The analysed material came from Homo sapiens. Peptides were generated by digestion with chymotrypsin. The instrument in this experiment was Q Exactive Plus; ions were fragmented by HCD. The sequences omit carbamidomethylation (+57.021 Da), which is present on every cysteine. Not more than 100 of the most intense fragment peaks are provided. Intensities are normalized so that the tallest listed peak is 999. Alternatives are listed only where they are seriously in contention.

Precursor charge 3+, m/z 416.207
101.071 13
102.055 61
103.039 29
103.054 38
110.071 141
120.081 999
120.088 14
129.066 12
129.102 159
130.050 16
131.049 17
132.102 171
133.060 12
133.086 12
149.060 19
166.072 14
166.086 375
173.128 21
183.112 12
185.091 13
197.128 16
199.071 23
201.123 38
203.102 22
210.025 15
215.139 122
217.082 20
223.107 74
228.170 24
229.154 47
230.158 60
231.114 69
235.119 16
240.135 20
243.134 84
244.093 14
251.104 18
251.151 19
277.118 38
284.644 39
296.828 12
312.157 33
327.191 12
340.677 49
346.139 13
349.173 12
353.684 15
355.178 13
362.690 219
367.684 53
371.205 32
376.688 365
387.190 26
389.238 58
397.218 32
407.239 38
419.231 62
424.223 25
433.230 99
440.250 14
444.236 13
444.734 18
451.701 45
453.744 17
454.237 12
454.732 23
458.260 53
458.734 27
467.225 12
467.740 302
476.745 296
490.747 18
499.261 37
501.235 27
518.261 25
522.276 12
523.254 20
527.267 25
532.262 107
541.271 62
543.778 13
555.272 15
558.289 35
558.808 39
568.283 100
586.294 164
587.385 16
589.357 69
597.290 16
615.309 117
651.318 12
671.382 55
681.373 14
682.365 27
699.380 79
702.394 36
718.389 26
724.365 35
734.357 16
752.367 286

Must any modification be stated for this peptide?
No.

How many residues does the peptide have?
10 residues long.

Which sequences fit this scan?
TERVEHLSEF (98%)

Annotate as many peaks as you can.
166.086 = y1, 615.309 = b5, 752.367 = b6, 376.688 = b6++, 433.230 = b7++, 476.745 = b8++, 541.271 = b9++, 277.118 = y2-H2O, 734.357 = b6-H2O, 367.684 = b6-H2O++, 424.223 = b7-H2O++, 467.740 = b8-H2O++, 532.262 = b9-H2O++, 203.102 = a2, 173.128 = internal LS-CO, 183.112 = internal LS-H2O, 199.071 = internal SE-H2O, 201.123 = internal LS, 217.082 = internal SE, 251.151 = internal HL, 467.225 = internal EHLS, 522.276 = internal RVEH, 102.055 = imm E, 110.071 = imm H, 120.081 = imm F

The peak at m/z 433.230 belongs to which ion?
The peak at m/z 433.230 comes from b7++, that is, the first 7 residues (TERVEHL), charge 2+.

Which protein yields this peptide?
Bifunctional coenzyme A synthase (COASY, Q13057), residues 245 to 254.

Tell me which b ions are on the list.
b5, b6, b7, b8 and b9.

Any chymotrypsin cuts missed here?
1: after L7.